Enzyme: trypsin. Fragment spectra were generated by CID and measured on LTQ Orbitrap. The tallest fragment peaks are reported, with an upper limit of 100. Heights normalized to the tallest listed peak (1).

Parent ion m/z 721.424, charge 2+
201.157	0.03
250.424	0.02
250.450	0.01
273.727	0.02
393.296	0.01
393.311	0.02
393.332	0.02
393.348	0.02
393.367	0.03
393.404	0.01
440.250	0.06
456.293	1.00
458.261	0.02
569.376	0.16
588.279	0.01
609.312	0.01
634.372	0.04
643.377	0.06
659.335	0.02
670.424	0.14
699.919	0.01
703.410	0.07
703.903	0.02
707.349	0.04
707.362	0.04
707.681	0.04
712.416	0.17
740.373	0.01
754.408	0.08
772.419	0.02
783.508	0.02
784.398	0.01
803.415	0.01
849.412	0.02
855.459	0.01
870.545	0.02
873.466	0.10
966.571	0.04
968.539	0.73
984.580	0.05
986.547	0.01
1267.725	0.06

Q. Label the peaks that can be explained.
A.
b4-H2O: 440.250
y4: 456.293
b4: 458.261
y5: 569.376
y12-H2O++: 634.372
y12++: 643.377
b6: 659.335
y6: 670.424
prec-H2O++: 712.416
b7-H2O: 754.408
b7: 772.419
y7: 783.508
b8-H2O: 855.459
y8: 870.545
b8: 873.466
y9-H2O: 966.571
b9-H2O: 968.539
y9: 984.580
b9: 986.547
b12: 1267.725

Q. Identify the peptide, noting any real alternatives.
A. [Carbamyl]-ISTLNSLTLPALR - 85%